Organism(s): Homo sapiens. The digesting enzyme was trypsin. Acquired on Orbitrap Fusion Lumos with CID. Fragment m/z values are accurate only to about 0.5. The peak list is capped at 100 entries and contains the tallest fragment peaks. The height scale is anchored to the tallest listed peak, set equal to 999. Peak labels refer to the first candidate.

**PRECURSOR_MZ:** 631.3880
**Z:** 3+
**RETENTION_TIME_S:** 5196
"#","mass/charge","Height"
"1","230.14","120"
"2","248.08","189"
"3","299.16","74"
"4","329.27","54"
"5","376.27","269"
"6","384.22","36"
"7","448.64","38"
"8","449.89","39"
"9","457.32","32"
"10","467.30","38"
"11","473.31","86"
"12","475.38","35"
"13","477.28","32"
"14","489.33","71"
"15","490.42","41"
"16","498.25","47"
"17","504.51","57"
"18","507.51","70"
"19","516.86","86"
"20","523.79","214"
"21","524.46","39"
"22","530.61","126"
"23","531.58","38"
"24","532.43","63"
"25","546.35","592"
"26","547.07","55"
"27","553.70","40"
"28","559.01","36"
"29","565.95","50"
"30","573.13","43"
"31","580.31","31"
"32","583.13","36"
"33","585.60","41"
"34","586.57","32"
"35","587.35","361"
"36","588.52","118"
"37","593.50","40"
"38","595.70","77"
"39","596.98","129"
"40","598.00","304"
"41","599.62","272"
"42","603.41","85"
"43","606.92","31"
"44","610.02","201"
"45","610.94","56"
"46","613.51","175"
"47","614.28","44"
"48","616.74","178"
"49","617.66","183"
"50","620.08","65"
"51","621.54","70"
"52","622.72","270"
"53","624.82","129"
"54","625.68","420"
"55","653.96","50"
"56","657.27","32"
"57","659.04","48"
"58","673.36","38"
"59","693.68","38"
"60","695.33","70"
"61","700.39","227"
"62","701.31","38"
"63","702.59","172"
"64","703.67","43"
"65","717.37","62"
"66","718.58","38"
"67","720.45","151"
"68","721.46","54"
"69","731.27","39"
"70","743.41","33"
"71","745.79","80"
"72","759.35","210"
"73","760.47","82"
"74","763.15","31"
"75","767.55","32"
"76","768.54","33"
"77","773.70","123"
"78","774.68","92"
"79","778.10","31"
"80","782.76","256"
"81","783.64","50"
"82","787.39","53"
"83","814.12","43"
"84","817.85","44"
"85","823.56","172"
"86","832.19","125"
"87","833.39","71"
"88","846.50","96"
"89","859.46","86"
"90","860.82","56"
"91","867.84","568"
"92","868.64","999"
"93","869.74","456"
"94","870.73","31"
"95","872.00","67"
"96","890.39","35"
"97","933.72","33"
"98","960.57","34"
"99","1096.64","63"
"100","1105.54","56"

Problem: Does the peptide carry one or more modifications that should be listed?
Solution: Yes (a TMT 6/10/11-plex tag on the N-terminus, a TMT 6/10/11-plex tag on K8 and a TMT 6/10/11-plex tag on K10).

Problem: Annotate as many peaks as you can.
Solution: y1 at 376.27, y2 at 489.33, y4 at 933.72, y9++ at 782.76, b1 at 329.27, b2 at 457.32, b4 at 717.37, b8++ at 702.59, b9++ at 759.35, y9-H2O++ at 773.70, b4-NH3 at 700.39, b7++ or y5++ at 523.79, b5 or y3 at 846.50, prec-H2O+++ at 625.68, b4-NH3 M+1 at 701.31

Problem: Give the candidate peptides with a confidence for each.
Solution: [TMT6plex]-VQMEELSK[TMT6plex]LK[TMT6plex]
Probability correct: 0.99
Competing matches: -

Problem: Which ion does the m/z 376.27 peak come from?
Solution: The signal at m/z 376.27 corresponds to y1, namely the last residue (K), charge 1+.

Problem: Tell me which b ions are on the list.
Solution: b1, b2, b4, b8 and b9.